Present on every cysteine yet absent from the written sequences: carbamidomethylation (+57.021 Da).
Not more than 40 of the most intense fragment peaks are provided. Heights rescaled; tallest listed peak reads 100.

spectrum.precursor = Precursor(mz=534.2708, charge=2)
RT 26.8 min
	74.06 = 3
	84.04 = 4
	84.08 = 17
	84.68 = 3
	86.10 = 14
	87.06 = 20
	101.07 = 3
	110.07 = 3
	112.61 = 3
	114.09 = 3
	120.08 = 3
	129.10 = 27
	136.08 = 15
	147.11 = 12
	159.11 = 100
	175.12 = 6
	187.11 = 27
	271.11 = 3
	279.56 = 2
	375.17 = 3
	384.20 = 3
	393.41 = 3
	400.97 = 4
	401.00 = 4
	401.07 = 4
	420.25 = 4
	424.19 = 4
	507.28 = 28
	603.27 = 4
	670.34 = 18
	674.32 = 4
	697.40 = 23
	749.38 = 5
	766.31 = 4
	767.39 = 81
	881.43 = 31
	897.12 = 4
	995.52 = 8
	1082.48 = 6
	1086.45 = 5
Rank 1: SVNPYSSSVK [99%]
Mods: none
Chemical formula: C46H74N12O17
Calculated monoisotopic mass: 1066.5295 Da
Error: -2.3 ppm
Matched intensity: 76%
Bond coverage: 6 of 9
Precursor neutral mass: 1066.527 Da
Residues the ladder does not order: S1-V2, S7-V9
Annotated peaks: {"immonium K-NH3": 84.08, "immonium N": 87.06, "y1-H2O": 129.10, "immonium Y": 136.08, "y1": 147.11, "a2": 159.11, "b2": 187.11, "NPY internal": 375.17, "y7²⁺": 384.20, "y4": 420.25, "y5": 507.28, "y6": 670.34, "y7-H2O": 749.38, "y7": 767.39, "y8": 881.43}

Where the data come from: The analysed material came from Schistosoma mansoni. Sample conditions: material: esophageal fragment of adult worm; time: adult, 45 days after mouse infection. For digestion, trypsin was used. The instrument was Q Exactive HF.